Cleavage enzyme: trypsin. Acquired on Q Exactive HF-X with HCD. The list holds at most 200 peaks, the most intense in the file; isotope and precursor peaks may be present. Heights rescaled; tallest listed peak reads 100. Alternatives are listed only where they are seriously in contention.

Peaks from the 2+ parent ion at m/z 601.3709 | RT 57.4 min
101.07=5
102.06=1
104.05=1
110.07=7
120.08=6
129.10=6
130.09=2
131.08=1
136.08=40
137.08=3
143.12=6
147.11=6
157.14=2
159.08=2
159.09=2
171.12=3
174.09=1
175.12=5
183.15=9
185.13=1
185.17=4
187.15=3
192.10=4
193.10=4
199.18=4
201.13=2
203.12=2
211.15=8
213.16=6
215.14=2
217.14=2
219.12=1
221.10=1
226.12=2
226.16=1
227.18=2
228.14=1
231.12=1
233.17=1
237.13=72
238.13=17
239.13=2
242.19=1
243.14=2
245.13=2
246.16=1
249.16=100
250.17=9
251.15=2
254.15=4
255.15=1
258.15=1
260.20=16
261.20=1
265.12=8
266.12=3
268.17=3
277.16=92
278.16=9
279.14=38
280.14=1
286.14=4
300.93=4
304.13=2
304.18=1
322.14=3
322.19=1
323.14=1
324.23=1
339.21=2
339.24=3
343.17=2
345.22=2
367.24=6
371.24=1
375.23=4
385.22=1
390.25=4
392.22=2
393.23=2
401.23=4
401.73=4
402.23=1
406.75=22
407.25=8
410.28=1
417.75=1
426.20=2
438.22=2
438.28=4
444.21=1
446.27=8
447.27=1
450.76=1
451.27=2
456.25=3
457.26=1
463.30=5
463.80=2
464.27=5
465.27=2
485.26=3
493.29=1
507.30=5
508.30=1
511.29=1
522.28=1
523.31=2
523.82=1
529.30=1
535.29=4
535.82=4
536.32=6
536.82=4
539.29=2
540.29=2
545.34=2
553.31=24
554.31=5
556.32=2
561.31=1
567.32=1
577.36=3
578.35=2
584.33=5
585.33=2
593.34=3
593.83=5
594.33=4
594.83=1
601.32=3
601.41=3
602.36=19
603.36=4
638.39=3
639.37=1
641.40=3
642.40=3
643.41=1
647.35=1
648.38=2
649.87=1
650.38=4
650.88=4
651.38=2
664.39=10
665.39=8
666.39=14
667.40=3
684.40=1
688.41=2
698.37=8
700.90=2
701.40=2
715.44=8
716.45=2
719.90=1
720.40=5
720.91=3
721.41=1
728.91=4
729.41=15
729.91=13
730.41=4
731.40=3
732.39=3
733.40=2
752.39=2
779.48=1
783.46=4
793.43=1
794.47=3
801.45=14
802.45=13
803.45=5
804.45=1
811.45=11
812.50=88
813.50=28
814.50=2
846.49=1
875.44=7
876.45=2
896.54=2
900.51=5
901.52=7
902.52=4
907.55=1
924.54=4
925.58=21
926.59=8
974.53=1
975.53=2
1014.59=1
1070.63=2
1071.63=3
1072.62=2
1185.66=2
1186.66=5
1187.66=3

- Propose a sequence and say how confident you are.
  YIIPLGVADIK
Match confidence: confident, 99%

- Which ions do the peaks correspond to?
  147.11 -> y1, 260.20 -> y2, 375.23 -> y3, 446.27 -> y4, 545.34 -> y5, 715.44 -> y7, 812.50 -> y8, 406.75 -> y8^2, 925.58 -> y9, 463.30 -> y9^2, 277.16 -> b2, 390.25 -> b3, 129.10 -> y1-18, 130.09 -> y1-17, 242.19 -> y2-18, 249.16 -> a2, 143.12 -> internal LG-28, 171.12 -> internal LG, 183.15 -> internal IP-28, 199.18 -> internal II-28, 211.15 -> internal IP, 227.18 -> internal II, 228.14 -> internal GVA, 268.17 -> internal PLG, 286.14 -> internal VAD, 324.23 -> internal IIP, 343.17 -> internal GVAD, 367.24 -> internal PLGV, 553.31 -> internal PLGVAD, 136.08 -> imm Y, 137.08 -> imm Y iso1, 250.17 -> a2 iso1, 261.20 -> y2 iso1, 278.16 -> b2 iso1, 407.25 -> y8^2 iso1, 447.27 -> y4 iso1, 463.80 -> y9^2 iso1, 554.31 -> internal PLGVAD iso1, 716.45 -> y7 iso1, 813.50 -> y8 iso1, 814.50 -> y8 iso2, 926.59 -> y9 iso1

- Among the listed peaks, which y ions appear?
  y1, y2, y3, y4, y5, y7, y8 and y9.